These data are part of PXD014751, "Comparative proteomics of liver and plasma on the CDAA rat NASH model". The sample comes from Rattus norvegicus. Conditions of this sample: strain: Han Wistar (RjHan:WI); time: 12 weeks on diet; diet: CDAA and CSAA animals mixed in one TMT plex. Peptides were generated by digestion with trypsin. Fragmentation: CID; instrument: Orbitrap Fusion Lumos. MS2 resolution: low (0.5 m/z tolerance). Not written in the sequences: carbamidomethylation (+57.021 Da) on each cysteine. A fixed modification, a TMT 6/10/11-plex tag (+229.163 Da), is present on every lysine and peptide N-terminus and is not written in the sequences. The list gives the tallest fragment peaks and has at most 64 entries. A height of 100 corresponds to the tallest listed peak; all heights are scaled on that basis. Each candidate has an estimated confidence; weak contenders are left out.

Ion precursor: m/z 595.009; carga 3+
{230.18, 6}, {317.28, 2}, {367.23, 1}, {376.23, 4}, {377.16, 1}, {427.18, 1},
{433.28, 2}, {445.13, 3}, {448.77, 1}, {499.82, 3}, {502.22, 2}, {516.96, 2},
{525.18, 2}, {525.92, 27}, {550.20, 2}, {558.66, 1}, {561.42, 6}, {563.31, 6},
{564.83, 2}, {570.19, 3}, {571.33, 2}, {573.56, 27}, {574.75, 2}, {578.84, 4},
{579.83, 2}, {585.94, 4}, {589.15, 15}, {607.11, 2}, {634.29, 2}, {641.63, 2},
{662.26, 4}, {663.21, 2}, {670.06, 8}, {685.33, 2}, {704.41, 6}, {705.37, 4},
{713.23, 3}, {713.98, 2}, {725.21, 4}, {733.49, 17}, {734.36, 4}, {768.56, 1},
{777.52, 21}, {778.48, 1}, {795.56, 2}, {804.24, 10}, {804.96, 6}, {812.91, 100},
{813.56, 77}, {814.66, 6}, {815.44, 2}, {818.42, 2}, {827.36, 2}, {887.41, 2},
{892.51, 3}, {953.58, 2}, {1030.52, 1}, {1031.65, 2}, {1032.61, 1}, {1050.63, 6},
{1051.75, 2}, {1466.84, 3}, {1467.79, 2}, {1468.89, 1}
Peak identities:
y1 376.23
y2 733.49
y5 1050.63
y6++ 561.42
y8++ 670.06
y9 1466.84
b2 445.13
b4 662.26
b7 887.41
b9++ 704.41
y5++ or b8++ 525.92
p-H2O+++ 589.15
y1 M+1 377.16
b4 M+1 663.21
y2 M+1 734.36
y5 M+1 1051.75
y9 M+1 1467.79
Candidate: SQGCAPGYKK [almost certain, 99%]
Elemental formula: C70[13C]12H134N17[15N]3O21S | Monoisotopic mass: 1782.0067 Da | Share of listed intensity explained: 25% | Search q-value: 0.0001 | Peptide ends: one end was not made by the enzyme | Order not shown by the fragments: G3-C4, P6-G7